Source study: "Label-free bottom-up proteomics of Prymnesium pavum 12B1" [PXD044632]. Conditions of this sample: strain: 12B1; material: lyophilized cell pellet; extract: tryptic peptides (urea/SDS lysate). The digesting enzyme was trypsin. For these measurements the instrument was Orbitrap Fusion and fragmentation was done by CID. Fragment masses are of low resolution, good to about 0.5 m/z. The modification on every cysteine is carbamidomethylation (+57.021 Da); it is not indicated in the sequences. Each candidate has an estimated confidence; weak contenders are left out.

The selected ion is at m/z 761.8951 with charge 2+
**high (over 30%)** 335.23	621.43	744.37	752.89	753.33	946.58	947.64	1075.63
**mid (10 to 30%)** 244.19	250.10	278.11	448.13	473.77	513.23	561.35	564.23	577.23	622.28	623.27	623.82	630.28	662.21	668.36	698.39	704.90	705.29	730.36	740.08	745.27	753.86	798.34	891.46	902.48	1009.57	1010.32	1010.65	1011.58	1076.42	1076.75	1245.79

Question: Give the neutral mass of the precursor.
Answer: 1521.776 Da, where the mass equals 2 times (m/z − 1.00728).

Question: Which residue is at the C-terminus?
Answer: The residue is lysine (K).

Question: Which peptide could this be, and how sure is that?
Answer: NYGIEPIDKFQAK
Conf.: almost certain

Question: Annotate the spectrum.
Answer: y5 (621.43) | y8 (946.58) | y8^2 (473.77) | y9 (1075.63) | y11 (1245.79) | y12^2 (704.90) | b2 (278.11) | b3 (335.23) | b4 (448.13) | b5 (577.23) | b8 (902.48) | a2 (250.10) | p-H2O^2 (753.33) | y5 M+1 (622.28) | y8 M+1 (947.64)

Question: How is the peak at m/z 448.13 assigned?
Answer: The ion observed at m/z 448.13 is b4. It represents the first 4 residues (NYGI), charge 1+.

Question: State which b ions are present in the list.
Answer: b2, b3, b4, b5 and b8.